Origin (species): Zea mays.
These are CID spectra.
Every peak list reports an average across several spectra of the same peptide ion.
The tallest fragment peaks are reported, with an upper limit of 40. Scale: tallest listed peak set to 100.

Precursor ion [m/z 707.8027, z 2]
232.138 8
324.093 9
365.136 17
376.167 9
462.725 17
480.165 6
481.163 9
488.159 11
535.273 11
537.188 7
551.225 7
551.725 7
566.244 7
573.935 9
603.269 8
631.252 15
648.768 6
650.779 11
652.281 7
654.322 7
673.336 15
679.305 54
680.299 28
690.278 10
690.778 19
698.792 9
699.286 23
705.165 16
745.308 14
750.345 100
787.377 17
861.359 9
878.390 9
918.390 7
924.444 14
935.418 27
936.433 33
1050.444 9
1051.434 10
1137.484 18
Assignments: y7 at 750.345, y6 at 679.305, y6 isotope at 680.299, y9 at 935.418, prec-NH3++ at 699.286, y11 at 1137.484, b4 at 365.136, y12++ at 650.779, y10 isotope at 1051.434, y8 at 878.390, prec-H2O++ at 698.792, y10 at 1050.444, y8-NH3 at 861.359, y2 at 232.138, y9-NH3 at 918.390, b6 at 537.188, b5 at 480.165
First choice: GGYSDGQAGNEFGR (prob. 99%)
Modifications: none
Chemical formula: C58H83N19O23
Share of listed intensity explained: 56%
Backbone bonds with an ion: 8 of 13
Residues whose order the peaks leave open: G9-F12, G13-R14